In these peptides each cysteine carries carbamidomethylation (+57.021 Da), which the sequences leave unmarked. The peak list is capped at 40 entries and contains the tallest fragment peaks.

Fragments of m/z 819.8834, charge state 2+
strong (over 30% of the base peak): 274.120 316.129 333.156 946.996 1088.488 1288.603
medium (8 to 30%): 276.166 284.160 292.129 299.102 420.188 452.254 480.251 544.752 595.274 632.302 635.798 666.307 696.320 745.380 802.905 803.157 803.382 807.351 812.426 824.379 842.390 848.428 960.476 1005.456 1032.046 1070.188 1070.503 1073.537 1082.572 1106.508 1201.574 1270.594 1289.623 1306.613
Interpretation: QTGPLDTEYTLSWQ, 0.90
Mods: none
Formula: C73H107N17O26
Theoretical neutral mass: 1637.7573 Da
Error: -3.1 ppm
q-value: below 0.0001
Protein's organism: Myxococcus xanthus
Order not fixed by the main ion series: Q1-E8, W13-Q14
Interpreted peaks:
- 333.156: y_2
- 316.129: y_2-NH3
- 274.120: int(SW)
- 1288.603: b_12-H2O
- 1088.488: b_10-H2O
- 420.188: y_3
- 595.274: b_6-NH3
- 842.390: b_8
- 696.320: b_7-NH3
- 1005.456: b_9
- 1201.574: b_11-H2O
- 1106.508: b_10
- 824.379: b_8-H2O
- 480.251: b_5-NH3
- 1306.613: b_12
Probably co-isolated: TTLREPDAAAEDLLSQLGSDTPR/3 at m/z 819.41, with y_6 632.302, y_7 745.380, y_9 960.476, b_12 1270.594

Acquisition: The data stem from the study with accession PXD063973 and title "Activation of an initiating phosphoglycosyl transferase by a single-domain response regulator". This sample is of Myxococcus xanthus DK 1622 origin. Recorded for this sample: strain: DK1622 background; material: cells. Digestion of the proteins employed trypsin. Instrument: Orbitrap Exploris 480 (fragmentation by HCD).